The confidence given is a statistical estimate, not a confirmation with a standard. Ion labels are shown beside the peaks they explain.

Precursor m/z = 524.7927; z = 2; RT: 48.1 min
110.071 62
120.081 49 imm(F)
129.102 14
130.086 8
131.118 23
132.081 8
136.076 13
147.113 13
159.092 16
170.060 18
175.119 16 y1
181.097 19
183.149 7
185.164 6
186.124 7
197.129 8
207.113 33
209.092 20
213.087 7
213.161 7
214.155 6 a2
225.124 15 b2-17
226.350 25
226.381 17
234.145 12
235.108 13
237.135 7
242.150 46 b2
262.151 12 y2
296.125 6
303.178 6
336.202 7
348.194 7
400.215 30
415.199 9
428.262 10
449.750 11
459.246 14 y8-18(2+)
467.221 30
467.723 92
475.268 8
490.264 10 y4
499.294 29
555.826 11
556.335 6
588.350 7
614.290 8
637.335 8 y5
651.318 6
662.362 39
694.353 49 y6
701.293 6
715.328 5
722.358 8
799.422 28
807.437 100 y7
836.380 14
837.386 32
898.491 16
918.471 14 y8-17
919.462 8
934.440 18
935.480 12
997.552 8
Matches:
#1 IQLGFVESR [99%]
Modifications: none; Precursor mass error: -0.4 ppm; Protein: Rhophilin-2 (RHPN2, Q8IUC4); Peptide ends: one end was not made by the enzyme

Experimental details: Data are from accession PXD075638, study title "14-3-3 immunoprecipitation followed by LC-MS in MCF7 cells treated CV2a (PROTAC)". Sample origin: Homo sapiens. Sample details: strain: MCF7; material: cells; extract: pan-14-3-3 immunoprecipitation. The protease here was trypsin. Data were collected with HCD fragmentation on Orbitrap Exploris 480.